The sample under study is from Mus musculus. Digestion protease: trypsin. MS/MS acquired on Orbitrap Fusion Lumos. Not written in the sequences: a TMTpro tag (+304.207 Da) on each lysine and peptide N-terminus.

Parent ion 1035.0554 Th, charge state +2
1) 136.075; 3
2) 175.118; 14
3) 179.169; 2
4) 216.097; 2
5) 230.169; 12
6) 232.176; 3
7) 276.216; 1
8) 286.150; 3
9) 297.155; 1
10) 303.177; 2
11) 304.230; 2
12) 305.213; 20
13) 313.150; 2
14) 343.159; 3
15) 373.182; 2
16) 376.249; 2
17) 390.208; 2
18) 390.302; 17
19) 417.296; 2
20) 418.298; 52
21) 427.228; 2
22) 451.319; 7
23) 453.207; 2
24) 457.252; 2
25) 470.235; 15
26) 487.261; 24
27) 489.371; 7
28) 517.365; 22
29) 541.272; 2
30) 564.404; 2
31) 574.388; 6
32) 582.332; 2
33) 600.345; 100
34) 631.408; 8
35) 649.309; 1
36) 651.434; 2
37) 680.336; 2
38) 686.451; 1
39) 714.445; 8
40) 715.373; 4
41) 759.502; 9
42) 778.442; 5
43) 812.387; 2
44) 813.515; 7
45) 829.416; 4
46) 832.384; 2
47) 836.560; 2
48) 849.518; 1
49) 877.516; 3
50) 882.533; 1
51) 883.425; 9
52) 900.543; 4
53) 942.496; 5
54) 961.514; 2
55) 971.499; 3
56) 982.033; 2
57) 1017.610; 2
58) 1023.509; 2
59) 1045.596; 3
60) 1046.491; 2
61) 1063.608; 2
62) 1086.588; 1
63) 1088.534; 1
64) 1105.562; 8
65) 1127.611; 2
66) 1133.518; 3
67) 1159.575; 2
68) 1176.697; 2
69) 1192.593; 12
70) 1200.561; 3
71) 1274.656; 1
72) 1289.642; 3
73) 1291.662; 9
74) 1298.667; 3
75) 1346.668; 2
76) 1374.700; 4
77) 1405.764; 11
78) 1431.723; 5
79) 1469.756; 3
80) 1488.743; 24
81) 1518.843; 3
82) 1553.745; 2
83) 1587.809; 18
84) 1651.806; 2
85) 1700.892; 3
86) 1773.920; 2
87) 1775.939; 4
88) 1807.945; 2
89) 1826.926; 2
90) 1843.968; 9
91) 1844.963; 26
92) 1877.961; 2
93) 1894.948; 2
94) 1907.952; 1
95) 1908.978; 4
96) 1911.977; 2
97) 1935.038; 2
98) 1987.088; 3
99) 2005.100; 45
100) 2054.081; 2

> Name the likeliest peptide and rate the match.
LVGGM(ox)VSYLNDLPSQR, near certain, 99%

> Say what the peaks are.
175.12 (y1); 303.18 (y2); 390.21 (y3); 487.26 (y4); 600.35 (y5); 715.37 (y6); 829.42 (y7); 942.50 (y8); 1105.56 (y9); 1192.59 (y10); 1291.66 (y11); 1651.81 (y15); 418.30 (b1); 517.37 (b2); 574.39 (b3); 631.41 (b4); 778.44 (b5); 877.52 (b6); 1127.61 (b8); 1469.76 (b11); 286.15 (y2-NH3); 373.18 (y3-NH3); 470.24 (y4-NH3); 582.33 (y5-H2O); 812.39 (y7-NH3); 1088.53 (y9-NH3); 1374.70 (y12-CH4SO); 1431.72 (y13-CH4SO); 1488.74 (y14-CH4SO); 1587.81 (y15-CH4SO); 714.45 (b5-CH4SO); 813.52 (b6-CH4SO); 900.54 (b7-CH4SO); 1063.61 (b8-CH4SO); 1176.70 (b9-CH4SO); 1405.76 (b11-CH4SO); 1518.84 (b12-CH4SO); 1877.96 (b15-NH3); 390.30 (a1); 489.37 (a2); 849.52 (a6); 216.10 (internal-SQ); 313.15 (internal-PSQ); 343.16 (internal-LND); 136.08 (Y immonium); 305.21 (tag ion)

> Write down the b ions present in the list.
b1, b2, b3, b4, b5, b6, b8 and b11.

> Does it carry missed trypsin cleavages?
None.